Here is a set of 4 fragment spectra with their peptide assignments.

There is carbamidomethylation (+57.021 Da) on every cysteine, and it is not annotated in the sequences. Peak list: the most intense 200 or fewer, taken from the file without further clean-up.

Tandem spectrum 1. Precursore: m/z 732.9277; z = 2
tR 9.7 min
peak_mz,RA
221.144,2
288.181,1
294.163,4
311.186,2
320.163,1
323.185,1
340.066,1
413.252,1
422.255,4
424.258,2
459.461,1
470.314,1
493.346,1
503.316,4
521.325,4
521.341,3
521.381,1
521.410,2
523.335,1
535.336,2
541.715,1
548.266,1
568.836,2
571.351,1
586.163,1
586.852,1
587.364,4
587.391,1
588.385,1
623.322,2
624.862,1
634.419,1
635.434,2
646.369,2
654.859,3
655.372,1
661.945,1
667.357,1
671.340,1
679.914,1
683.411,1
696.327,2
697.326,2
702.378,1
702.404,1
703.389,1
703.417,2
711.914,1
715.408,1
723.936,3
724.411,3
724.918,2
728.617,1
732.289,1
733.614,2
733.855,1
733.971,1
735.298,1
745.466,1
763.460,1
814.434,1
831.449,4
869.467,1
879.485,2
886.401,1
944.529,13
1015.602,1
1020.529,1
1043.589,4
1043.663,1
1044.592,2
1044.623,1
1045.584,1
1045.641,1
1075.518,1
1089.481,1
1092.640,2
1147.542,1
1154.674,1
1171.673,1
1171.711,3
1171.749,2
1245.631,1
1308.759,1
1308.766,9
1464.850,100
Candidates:
* VGHKVLEDGQKVR, 90%
Matched peaks: [(944.529, "y8"), (1043.589, "y9"), (503.316, "b5-H2O"), (587.364, "y5"), (422.255, "b4"), (294.163, "b3"), (521.325, "b5"), (831.449, "y7"), (724.411, "precursor-NH3++"), (1044.592, "y9 iso1"), (724.918, "precursor-NH3++ iso1"), (646.369, "y11-NH3++"), (702.378, "y6"), (1154.674, "y10-NH3"), (1171.673, "y10"), (763.460, "b7"), (323.185, "internal-GHK"), (413.252, "internal-GQKV"), (634.419, "b6"), (1308.759, "y11")]

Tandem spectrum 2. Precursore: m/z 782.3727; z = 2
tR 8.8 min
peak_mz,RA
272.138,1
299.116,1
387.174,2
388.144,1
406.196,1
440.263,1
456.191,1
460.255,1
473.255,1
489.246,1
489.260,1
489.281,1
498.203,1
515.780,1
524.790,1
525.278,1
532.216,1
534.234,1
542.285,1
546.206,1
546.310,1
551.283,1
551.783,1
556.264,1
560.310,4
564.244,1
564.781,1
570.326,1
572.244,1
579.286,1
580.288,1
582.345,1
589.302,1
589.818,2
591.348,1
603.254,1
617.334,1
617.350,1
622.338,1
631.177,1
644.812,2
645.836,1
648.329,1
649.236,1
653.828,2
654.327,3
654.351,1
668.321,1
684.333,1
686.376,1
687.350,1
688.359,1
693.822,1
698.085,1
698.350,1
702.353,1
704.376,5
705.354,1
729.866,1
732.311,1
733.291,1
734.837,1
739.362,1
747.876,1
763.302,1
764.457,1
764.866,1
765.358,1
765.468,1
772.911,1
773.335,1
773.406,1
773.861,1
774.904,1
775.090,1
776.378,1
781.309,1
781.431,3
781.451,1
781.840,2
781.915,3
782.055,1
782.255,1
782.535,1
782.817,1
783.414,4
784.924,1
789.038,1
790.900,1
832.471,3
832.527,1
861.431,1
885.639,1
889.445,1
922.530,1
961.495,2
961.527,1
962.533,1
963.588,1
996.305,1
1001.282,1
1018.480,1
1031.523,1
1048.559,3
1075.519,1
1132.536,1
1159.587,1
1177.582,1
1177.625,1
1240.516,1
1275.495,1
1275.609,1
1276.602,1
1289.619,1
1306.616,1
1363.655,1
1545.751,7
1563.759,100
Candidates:
* AWEESEKSKAENR, 90%
Matched peaks: [(1563.759, "precursor"), (704.376, "y6"), (1048.559, "y9"), (654.327, "y11++ iso1"), (832.471, "y7"), (653.828, "y11++"), (961.495, "y8"), (644.812, "y11-H2O++"), (387.174, "b3"), (589.302, "y10++"), (687.350, "y6-NH3"), (580.288, "y10-H2O++"), (1075.519, "b9"), (773.861, "precursor-NH3++"), (688.359, "y6-NH3 iso1"), (515.780, "y9-H2O++"), (564.781, "b10-H2O++"), (1159.587, "y10-H2O"), (272.138, "y2-NH3"), (686.376, "y6-H2O"), (524.790, "y9++"), (603.254, "b5"), (617.350, "y5"), (1275.609, "b11"), (498.203, "b4-H2O"), (1177.582, "y10"), (489.246, "y4"), (1276.602, "b11 iso1"), (1031.523, "y9-NH3"), (1289.619, "y11-NH3")]

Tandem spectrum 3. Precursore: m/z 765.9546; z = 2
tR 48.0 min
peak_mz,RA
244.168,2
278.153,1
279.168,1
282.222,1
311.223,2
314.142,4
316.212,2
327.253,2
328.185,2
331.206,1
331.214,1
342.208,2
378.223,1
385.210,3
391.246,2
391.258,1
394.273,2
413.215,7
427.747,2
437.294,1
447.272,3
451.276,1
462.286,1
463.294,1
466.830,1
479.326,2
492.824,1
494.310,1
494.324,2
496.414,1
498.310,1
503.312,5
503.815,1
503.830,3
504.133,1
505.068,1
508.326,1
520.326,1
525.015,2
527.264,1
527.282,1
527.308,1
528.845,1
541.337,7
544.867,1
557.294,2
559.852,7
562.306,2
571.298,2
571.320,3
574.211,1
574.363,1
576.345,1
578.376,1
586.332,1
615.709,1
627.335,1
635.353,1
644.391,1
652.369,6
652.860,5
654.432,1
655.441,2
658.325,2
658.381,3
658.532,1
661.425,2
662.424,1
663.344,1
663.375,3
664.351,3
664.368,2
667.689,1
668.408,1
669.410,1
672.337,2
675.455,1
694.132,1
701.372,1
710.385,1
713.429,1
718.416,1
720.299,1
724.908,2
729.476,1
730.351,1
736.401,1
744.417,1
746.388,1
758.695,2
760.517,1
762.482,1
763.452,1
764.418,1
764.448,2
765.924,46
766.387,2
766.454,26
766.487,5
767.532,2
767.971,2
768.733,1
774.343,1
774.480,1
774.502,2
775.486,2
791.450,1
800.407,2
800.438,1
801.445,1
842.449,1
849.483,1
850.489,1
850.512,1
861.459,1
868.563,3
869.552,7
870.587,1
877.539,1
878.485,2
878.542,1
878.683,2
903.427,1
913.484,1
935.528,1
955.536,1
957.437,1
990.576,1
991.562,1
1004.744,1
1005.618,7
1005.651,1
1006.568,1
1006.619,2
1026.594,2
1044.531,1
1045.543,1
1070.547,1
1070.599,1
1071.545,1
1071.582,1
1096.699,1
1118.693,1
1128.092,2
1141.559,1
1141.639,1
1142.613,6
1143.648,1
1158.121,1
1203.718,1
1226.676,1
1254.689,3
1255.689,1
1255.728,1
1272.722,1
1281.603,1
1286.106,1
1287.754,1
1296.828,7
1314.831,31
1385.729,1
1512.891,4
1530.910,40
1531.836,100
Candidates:
* SEPVIHTLLPLSPK, 90%
Matched peaks: [(1530.910, "precursor"), (1314.831, "y12"), (1296.828, "y12-H2O"), (541.337, "y5"), (559.852, "y10++"), (1005.618, "y9"), (503.312, "y9++"), (314.142, "b3"), (868.563, "y8"), (447.272, "internal-PVIH"), (1006.619, "y9 iso1"), (244.168, "y2"), (713.429, "y13-H2O++"), (494.310, "y9-H2O++"), (654.432, "y6"), (331.206, "y3"), (635.353, "a6"), (1118.693, "y10"), (746.388, "b7-H2O"), (503.815, "y9++ iso1"), (990.576, "b9"), (1287.754, "b12"), (663.344, "b6")]

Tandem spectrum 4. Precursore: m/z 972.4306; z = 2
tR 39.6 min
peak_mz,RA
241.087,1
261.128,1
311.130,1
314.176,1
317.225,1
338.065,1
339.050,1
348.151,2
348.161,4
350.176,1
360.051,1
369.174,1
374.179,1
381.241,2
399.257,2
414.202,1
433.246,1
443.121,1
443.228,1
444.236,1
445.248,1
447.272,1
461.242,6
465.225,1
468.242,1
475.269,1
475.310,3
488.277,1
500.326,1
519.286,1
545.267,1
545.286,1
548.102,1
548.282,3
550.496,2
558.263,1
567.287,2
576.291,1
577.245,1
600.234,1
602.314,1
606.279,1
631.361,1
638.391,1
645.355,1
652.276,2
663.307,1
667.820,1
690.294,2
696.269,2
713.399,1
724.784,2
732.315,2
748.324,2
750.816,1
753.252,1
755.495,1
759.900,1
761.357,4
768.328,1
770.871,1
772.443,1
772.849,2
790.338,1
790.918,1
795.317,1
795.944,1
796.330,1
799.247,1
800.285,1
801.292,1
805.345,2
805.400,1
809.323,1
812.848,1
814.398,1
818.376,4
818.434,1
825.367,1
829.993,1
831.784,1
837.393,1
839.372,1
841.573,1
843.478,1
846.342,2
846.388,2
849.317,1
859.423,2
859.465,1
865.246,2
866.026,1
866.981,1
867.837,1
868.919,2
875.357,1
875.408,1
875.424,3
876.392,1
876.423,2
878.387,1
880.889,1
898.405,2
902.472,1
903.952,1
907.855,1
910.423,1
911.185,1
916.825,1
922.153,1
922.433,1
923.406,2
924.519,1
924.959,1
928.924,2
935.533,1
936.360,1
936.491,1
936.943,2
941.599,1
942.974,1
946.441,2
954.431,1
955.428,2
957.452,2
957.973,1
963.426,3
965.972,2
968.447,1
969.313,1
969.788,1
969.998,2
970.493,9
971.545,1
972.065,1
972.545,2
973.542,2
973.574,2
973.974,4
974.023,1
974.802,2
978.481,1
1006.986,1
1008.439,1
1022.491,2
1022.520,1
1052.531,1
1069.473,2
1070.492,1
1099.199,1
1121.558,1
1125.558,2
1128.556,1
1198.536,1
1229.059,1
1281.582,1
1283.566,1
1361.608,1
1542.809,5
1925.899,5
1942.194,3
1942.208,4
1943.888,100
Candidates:
* SPYLSDCVFGGTDAANNR, 90%
Matched peaks: [(461.242, "b4"), (818.376, "y8"), (761.357, "y7"), (963.426, "precursor-H2O++"), (548.282, "b5"), (348.151, "b3"), (928.924, "y17++"), (1069.473, "b9"), (690.294, "y13-NH3++"), (1022.491, "y10"), (663.307, "b6"), (433.246, "a4"), (1121.558, "y11"), (790.338, "y15-NH3++"), (443.228, "b4-H2O"), (545.286, "y5"), (1281.582, "y12"), (875.408, "y9")]

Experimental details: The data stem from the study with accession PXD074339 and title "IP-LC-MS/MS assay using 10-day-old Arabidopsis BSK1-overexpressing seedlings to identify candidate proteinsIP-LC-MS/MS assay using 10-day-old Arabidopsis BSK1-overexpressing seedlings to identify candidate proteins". Species: Arabidopsis thaliana. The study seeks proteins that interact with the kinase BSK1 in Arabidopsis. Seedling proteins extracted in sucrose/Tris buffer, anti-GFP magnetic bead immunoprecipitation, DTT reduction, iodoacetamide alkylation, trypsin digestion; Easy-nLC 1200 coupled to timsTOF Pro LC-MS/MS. The sample: material: seedlings; time: 10 days; extract: anti-GFP immunoprecipitation. Enzymatic digestion was performed using trypsin. Instrument: timsTOF Pro, CID.